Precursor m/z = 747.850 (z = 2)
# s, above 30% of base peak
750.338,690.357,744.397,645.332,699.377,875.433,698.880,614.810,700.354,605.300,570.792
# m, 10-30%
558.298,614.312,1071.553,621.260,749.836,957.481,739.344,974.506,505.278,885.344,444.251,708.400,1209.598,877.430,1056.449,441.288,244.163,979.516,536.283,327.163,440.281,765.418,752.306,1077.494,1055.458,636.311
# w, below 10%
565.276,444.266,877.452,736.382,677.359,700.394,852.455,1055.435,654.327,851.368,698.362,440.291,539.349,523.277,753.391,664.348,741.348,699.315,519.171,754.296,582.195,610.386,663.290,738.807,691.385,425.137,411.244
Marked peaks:
* 244.163 = y2
* 440.291 = y4
* 539.349 = y5
* 610.386 = y6
* 1077.494 = y10
* 885.344 = b8
* 1055.458 = b10
* 708.400 = y7-NH3
* 979.516 = y10-H3PO4
* 752.306 = b7-H2O
* 957.481 = b10-H3PO4
* 698.880 = p-H3PO4(2+)
* 739.344 = p-NH3(2+)
* 699.377 = p-H3PO4(2+)+i
Best candidate: AAFKS(+79.97)GQDAVPVPK, probability 90%
Elemental formula: C64H104N17O22P
Protein match: Potassium-transporting ATPase alpha chain 1 (ATP4A, P20648)
Protein positions: 442-455
Protein's organism: Homo sapiens
Order not shown by the fragments: A1-K4, S5-D8, P11-V12, P13-K14

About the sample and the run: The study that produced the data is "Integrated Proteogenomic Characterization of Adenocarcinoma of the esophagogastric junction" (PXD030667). The sample is from Homo sapiens. Proteogenomic study of adenocarcinoma of the esophagogastric junction (AEG), profiling the proteome and phosphoproteome of tumor tissues and paired normal adjacent tissues from 103 untreated patients. Tumor versus normal differences and proteomic subtypes of tumors were examined. Proteins were proteolysed with trypsin. Measured on autoflex.